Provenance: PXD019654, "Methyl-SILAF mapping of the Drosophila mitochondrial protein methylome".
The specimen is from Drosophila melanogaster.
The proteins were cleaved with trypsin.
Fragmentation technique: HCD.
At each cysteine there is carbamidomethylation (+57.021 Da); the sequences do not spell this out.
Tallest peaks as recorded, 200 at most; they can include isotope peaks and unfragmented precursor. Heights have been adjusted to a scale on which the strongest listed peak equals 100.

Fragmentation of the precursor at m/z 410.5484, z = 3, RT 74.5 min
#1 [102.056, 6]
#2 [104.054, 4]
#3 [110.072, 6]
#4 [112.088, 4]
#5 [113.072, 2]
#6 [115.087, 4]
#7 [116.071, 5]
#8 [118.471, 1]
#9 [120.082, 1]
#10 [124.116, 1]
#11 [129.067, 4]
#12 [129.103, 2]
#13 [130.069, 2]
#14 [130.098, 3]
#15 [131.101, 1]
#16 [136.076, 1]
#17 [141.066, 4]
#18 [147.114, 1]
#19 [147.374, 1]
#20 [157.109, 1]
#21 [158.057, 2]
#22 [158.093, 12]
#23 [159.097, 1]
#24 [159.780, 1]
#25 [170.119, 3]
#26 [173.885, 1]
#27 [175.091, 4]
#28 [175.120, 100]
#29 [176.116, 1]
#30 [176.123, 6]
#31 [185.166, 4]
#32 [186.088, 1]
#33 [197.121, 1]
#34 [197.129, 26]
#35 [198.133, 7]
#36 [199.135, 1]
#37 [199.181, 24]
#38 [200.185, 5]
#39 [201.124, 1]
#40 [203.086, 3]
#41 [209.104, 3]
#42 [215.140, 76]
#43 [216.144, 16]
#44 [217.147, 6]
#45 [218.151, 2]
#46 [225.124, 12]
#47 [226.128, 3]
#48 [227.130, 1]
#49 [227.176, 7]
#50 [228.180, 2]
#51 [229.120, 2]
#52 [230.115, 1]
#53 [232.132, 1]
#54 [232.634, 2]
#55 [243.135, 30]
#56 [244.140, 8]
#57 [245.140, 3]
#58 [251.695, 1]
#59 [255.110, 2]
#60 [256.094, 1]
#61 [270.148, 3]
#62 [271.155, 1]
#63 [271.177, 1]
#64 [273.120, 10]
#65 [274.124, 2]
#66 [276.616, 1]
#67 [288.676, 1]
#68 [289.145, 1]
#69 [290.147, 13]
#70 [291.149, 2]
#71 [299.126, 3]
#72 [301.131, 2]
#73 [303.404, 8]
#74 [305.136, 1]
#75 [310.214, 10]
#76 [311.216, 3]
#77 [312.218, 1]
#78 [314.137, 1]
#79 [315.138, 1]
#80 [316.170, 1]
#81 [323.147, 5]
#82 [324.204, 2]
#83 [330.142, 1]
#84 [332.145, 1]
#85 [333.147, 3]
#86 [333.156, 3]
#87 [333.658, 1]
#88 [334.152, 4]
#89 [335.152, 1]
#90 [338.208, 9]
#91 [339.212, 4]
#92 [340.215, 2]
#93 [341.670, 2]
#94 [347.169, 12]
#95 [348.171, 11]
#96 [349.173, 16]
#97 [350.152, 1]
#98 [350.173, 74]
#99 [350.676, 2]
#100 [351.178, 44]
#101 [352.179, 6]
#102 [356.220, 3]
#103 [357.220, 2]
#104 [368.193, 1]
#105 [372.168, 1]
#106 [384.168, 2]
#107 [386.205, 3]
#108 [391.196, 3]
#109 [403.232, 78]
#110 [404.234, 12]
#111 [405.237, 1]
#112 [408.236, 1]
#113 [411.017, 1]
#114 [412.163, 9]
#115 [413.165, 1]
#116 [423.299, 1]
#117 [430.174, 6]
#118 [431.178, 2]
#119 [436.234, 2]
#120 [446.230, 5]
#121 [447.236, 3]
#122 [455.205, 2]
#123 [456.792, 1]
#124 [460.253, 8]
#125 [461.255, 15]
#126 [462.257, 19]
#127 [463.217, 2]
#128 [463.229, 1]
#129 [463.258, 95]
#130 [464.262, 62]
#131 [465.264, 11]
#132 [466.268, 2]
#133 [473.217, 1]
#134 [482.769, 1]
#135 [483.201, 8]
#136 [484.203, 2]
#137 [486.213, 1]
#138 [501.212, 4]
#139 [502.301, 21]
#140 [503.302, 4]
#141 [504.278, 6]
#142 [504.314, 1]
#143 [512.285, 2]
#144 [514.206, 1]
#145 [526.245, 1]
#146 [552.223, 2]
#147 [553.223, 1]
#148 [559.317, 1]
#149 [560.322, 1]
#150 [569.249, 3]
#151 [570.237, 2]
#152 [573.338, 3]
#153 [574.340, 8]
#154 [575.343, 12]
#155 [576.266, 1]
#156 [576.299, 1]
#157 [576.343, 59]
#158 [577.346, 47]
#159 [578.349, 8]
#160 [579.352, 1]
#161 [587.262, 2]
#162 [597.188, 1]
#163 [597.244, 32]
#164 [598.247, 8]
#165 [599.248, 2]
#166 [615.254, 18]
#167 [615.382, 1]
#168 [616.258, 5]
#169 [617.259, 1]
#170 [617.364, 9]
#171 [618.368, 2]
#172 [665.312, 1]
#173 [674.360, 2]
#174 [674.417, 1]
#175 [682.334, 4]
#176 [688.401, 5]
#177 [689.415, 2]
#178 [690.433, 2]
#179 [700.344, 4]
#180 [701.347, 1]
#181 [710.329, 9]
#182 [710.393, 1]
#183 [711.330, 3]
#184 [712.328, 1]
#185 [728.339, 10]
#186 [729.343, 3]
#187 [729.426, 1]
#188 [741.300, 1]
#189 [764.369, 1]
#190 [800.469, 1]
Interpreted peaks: 102.056 = a1; 110.072 = imm. H; 112.088 = imm. R-NH3; 136.076 = imm. Y; 157.109 = y1-H2O; 158.093 = y1-NH3; 159.097 = y1-NH3+i; 175.120 = y1; 176.123 = y1+i; 273.120 = y2-NH3; 274.124 = y2-NH3+i; 290.147 = y2; 291.149 = y2+i; 299.126 = b5-H2O²⁺; 323.147 = internal HAN; 372.168 = internal YHA; 386.205 = y3-NH3; 403.232 = y3; 404.234 = y3+i; 405.237 = y3+2i; 412.163 = b3-H2O; 413.165 = b3-H2O+i; 430.174 = b3; 431.178 = b3+i; 436.234 = internal HANI; 473.217 = a4; 483.201 = b4-H2O; 484.203 = b4-H2O+i; 486.213 = internal YHAN; 501.212 = b4; 502.301 = y4; 503.302 = y4+i; 587.262 = a5; 597.244 = b5-H2O; 598.247 = b5-H2O+i; 599.248 = b5-H2O+2i; 615.254 = b5; 615.382 = y5; 616.258 = b5+i; 617.259 = b5+2i; 700.344 = a6; 701.347 = a6+i; 710.329 = b6-H2O; 711.330 = b6-H2O+i; 712.328 = b6-H2O+2i; 728.339 = b6; 729.343 = b6+i; 729.426 = y6; 800.469 = y7
ID: EYHANIVLDR
How sure: 0.99
Modifications: none
Matched intensity: 31%
Bonds covered: 7 of 9
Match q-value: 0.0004
Organism: Drosophila melanogaster
Precursor neutral mass: 1228.623 Da
Order not fixed by the main ion series: E1-H3